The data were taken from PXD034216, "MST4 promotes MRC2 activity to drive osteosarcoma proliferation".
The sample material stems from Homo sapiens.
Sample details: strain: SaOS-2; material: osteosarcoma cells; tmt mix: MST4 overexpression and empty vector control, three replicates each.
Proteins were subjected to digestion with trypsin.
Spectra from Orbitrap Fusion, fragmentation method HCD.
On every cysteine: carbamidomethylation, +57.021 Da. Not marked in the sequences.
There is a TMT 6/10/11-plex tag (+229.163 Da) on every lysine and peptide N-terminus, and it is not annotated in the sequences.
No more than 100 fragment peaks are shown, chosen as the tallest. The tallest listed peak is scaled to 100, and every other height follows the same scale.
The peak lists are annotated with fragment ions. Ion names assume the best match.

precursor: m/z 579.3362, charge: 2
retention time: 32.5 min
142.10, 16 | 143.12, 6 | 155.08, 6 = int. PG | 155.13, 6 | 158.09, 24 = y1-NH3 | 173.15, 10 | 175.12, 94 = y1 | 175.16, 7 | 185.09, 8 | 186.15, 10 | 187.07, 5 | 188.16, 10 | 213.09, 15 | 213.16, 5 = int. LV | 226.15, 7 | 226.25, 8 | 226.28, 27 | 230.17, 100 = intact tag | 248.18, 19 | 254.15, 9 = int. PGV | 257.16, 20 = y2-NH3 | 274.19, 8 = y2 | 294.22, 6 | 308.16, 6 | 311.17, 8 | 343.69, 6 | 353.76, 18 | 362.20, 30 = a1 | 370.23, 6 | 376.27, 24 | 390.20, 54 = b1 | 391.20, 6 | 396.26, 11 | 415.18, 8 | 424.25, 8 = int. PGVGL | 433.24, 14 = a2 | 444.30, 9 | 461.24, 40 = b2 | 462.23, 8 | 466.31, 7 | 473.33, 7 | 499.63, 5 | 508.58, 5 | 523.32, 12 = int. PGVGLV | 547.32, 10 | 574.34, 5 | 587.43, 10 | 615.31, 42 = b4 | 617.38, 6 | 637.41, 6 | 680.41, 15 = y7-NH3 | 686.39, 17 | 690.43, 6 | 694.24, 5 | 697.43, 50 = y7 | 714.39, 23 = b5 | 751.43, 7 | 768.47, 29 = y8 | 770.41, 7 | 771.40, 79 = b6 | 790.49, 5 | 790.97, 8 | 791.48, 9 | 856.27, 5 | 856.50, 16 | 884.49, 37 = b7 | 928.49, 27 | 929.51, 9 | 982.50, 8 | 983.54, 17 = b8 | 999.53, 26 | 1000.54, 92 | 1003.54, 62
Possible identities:
* CAPGVGLVR [0.99]
Modified residues: only the fixed ones
Theoretical neutral mass: 1156.6590 Da
Share of listed intensity explained: 53%
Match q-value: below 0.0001
Source protein: CCN family member 1 (CCN1, O00622)
Protein positions: 39-47
Neutral mass: 1156.658 Da